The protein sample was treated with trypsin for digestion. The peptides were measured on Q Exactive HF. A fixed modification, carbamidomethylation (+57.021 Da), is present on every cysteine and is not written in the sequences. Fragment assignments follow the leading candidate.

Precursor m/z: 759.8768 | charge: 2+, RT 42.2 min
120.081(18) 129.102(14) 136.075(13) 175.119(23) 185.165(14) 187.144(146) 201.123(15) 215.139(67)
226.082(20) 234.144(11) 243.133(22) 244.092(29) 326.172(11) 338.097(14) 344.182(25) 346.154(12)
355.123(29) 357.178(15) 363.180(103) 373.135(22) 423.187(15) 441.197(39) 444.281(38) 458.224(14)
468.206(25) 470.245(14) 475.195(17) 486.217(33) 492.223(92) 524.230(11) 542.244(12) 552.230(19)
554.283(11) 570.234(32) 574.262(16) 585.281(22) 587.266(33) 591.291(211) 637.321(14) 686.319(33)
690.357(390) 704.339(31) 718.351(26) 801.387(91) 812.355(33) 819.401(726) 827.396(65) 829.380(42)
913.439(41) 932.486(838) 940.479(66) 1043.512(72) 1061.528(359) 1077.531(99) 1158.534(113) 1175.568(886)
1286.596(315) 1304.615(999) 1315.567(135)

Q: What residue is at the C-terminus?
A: Arginine (R)

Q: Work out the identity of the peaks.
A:
175.119 y1
363.180 y3
492.223 y4
591.291 y5
690.357 y6
819.401 y7
932.486 y8
1061.528 y9
1175.568 y10
1304.615 y11
215.139 b2
344.182 b3
458.224 b4
587.266 b5
346.154 y3-NH3
475.195 y4-NH3
574.262 y5-NH3
801.387 y7-H2O
1043.512 y9-H2O
1158.534 y10-NH3
1286.596 y11-H2O
326.172 b3-H2O
441.197 b4-NH3
570.234 b5-NH3
187.144 a2
226.082 internal EN-H2O
243.133 internal LE
244.092 internal EN
355.123 internal ENE-H2O
357.178 internal LEN
373.135 internal ENE
486.217 internal LENE

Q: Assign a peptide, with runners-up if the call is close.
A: TLENELEVVEGMR
Certainty: 0.99

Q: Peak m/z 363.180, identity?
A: Peak m/z 363.180 -> y3: the last 3 residues (GMR), charge 1+.

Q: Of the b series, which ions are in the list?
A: b2, b3, b4 and b5.

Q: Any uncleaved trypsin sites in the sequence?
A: No.